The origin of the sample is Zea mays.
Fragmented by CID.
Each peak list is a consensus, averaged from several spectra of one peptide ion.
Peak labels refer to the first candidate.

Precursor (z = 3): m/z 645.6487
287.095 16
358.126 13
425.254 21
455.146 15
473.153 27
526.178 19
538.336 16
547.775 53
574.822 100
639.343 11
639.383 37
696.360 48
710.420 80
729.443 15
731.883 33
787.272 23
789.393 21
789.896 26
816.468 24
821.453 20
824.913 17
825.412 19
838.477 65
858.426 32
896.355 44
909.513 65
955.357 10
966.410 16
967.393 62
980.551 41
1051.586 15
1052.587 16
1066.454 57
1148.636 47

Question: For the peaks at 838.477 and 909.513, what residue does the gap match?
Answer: The residue matching the gap of 71.036 is alanine (A), residue mass 71.037.

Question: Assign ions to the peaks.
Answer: 287.095: b4+ | 358.126: b5+ | 425.254: y3+ | 455.146: b6-H2O+ | 473.153: b6+ | 526.178: b7-H2O+ | 538.336: y4+ | 574.822: y11++ | 639.343: y12++ | 639.383: y5+ | 696.360: y14++ | 710.420: y6+ | 731.883: y15++ | 787.272: b10+ | 789.393: y16++ | 789.896: y16++ iso1 | 821.453: y7-NH3+ | 824.913: y17++ | 825.412: y17++ iso1 | 838.477: y7+ | 909.513: y8+ | 955.357: b12+ | 980.551: y9+ | 1051.586: y10+ | 1052.587: y10+ iso1 | 1148.636: y11+

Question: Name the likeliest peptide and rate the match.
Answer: GGGDADAGGEPAAAQATLHIR
Probability: 0.99

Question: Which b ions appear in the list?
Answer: b4, b5, b6, b10 and b12.

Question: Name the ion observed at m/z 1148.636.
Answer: m/z: 1148.636 | Ion: y11+ | Description: the last 11 residues (PAAAQATLHIR), charge 1+